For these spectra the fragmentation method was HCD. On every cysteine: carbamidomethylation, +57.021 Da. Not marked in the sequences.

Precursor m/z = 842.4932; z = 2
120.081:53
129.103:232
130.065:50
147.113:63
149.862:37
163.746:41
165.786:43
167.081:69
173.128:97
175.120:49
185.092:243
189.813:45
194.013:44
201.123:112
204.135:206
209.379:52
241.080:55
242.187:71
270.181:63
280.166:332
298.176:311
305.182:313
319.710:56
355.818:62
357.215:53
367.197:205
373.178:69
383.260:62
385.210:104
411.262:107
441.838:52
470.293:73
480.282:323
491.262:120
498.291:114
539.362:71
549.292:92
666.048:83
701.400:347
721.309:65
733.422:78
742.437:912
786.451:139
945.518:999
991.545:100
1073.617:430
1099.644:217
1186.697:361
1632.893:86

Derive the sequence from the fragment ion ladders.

The 2+ precursor ion, m/z 842.4932, has neutral mass 1682.972 Da.

y ladder, starting at 19.018 for water plus a proton, read from the C-terminus:
y1 147.113: +128.095 = K
y2 204.135: +57.022 = G
y3 305.182: +101.047 = T
y4 491.262: +186.080 = W
y6 701.400: +210.138 = a gap (could be L/I + P, in either order)
y8 945.518: +244.118 = a gap (could be F + P, or L/I + M, in either order)
y9 1073.617: +128.099 = K
y10 1186.697: +113.080 = L/I
The whole peptide (MH+) lies 497.28 above the last y ion, matching an open gap

Reading from the N-terminal end, the b series starts at a proton (1.007):
b2 201.123: +200.116 = a gap (could be L/I + S, or T + V, in either order)
b3 298.176: +97.053 = P
b4 385.210: +87.034 = S
b5 498.291: +113.081 = L/I

From these steps alone: [gap 200.116]PSLLK[gap 244.118][gap 210.138]WTGK. Leu and Ile weigh the same, so both are written L.

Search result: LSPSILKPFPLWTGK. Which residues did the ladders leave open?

200.116 Da is LS, whose residues add up to 200.116.
244.118 Da is PF, whose residues add up to 244.121.
210.138 Da is PL, whose residues add up to 210.137.
Calculated mass 1682.976 Da; observed 1682.972 Da.

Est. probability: 0.99
Explained peaks:
945.52  y8
742.44  y13^2
1073.62  y9
1186.70  y10
701.40  y6
280.17  b3-H2O
480.28  b5-H2O
305.18  y3
298.18  b3
185.09  int SP
129.10  y1-H2O
204.14  y2
367.20  b4-H2O
491.26  y4
498.29  b5
201.12  b2
411.26  int PSIL
385.21  b4
173.13  a2
242.19  int LK
167.08  int SP-H2O
147.11  y1
270.18  a3
357.22  a4
120.08  immonium F